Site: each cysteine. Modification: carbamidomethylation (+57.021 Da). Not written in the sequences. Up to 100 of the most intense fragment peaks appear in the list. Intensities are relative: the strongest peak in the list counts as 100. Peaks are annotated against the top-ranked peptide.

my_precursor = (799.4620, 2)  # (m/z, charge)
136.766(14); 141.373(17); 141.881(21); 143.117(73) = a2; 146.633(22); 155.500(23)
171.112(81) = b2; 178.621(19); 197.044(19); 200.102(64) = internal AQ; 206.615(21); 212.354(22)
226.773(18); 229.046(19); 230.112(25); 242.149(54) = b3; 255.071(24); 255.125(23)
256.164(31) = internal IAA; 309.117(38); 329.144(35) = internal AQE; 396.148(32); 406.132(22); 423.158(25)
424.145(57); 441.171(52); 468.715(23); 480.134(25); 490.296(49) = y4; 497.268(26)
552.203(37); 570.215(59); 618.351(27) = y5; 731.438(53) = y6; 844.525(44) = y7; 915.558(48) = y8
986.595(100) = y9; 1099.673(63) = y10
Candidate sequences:
- AVAQEIAALIQSKQK | secure
Intensity explained: 51%
Bond coverage: 9 of 14
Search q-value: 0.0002
Organism: Flavobacterium johnsoniae
Neutral mass: 1596.909 Da
Order not shown by the fragments: A1-V2, Q4-E5, S12-K15

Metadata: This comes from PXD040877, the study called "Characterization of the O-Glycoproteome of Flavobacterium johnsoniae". Taxon: Flavobacterium johnsoniae UW101. Sample conditions: strain: UW101; material: soluble fraction; extract: SDS-PAGE gel bands, trypsin digest. Cleaved with trypsin. MS/MS acquired on Orbitrap Fusion Lumos.